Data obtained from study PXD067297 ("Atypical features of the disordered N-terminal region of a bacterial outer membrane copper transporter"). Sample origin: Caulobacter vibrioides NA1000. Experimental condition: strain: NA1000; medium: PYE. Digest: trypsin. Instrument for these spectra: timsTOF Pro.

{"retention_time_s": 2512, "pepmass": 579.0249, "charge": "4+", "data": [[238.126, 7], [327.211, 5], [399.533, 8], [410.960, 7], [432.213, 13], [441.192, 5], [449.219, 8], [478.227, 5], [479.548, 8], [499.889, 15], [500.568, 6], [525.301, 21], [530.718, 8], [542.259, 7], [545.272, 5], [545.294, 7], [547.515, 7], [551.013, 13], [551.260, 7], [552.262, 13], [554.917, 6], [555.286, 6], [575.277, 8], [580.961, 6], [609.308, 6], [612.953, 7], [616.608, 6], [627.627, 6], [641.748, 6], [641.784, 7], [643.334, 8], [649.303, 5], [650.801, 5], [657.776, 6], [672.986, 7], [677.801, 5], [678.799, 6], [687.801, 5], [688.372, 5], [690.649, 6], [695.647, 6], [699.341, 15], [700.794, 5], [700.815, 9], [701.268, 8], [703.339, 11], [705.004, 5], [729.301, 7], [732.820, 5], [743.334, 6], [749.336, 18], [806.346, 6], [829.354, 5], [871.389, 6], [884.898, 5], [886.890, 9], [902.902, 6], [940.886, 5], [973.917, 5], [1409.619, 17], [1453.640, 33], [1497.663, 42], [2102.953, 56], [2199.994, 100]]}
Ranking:
1. IPSAVGYQPTLATEMGNLQER and a calcium ion in place of two protons (+37.947 Da), position not fixed by the fragments (40%)
Observed mass: 2312.070 Da
Labelled peaks: y3 at 432.21; b6 at 525.30; y4 at 545.29; int PSAVGY at 575.28; y11-NH3++ at 641.78; b7 at 688.37; y6-NH3 at 699.34; y12++ at 700.82; y13++ at 749.34; y13 at 1497.66; y19 at 2102.95; y20 at 2199.99